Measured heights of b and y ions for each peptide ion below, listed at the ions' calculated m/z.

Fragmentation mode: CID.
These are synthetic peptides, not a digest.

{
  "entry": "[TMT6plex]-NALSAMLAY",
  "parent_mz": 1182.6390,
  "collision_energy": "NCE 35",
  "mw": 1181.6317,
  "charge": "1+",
  "mzs": [344.213,415.250,528.334,615.366,686.403,817.444,930.528,1001.565],
  "intensities": [2,6,12,13,30,61,88,100],
  "ann": ["b1+","b2+","b3+","b4+","b5+","b6+","b7+","b8+"]
}

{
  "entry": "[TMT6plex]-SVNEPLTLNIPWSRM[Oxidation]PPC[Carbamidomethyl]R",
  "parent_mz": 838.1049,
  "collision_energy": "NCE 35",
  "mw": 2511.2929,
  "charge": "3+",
  "mzs": [529.255,530.314,659.356,919.424,927.479,992.530],
  "intensities": [25,25,100,50,75,25],
  "ann": ["y4+","b3+","b4+","y7+","y15++","b15++"]
}

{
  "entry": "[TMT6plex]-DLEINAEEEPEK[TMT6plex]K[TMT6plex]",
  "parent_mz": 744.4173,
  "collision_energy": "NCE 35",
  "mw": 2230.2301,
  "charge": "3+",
  "mzs": [345.197,367.270,376.276,431.792,458.281,480.318,544.839,587.324,609.361,673.882,700.408,709.401,733.534,766.422,814.451,822.964,862.576,885.488,887.485,928.488,944.027,959.629,1014.531,1088.672,1143.573,1217.714,1272.616,1346.757,1498.711,1531.837],
  "intensities": [13,12,9,2,6,100,27,26,23,6,18,10,5,12,14,26,2,11,12,13,23,28,14,4,16,3,25,1,3,1],
  "ann": ["b1+","y2++","y1+","y3++","b2+","y4++","y5++","b3+","y6++","y7++","b4+","y8++","y2+","y9++","b5+","y10++","y3+","b6+","y11++","b12++","y12++","y4+","b7+","y5+","b8+","y6+","b9+","y7+","b11+","y9+"]
}

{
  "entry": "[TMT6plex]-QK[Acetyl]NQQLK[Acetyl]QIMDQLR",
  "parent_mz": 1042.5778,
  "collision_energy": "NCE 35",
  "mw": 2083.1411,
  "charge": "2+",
  "mzs": [358.229,416.262,528.334,531.289,591.346,642.377,655.375,657.864,662.329,711.917,770.436,775.413,777.437,778.914,863.967,898.494,903.472,955.522,1011.578,1073.577,1181.684,1186.661,1309.743,1314.720,1422.827,1442.778,1553.867,1556.821,1668.894,1726.927,1796.953,1910.037],
  "intensities": [27,100,30,17,6,38,1,3,36,11,36,31,14,2,2,64,27,4,94,36,48,23,36,13,22,8,7,19,19,8,1,4],
  "ann": ["b1+","y3+","b2+","y4+","b7++","b3+","b8++","y10++","y5+","b9++","b4+","y6+","b10++","y12++","y13++","b5+","y7+","b13++","b6+","y8+","b7+","y9+","b8+","y10+","b9+","y11+","b10+","y12+","b11+","y13+","b12+","b13+"]
}

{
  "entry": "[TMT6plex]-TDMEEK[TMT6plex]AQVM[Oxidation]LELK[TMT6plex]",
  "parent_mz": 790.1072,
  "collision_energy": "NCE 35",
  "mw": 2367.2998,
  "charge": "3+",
  "mzs": [376.276,446.245,489.360,596.818,618.402,632.336,696.366,731.486,745.900,819.418,835.370,875.960,878.522,940.481,962.038,1105.649],
  "intensities": [33,33,33,33,33,17,100,50,67,33,17,17,17,33,50,50],
  "ann": ["y1+","b2+","y2+","b6++","y3+","b7++","b8++","y4+","b9++","b10++","b5+","b11++","y5+","b12++","y12++","y7+"]
}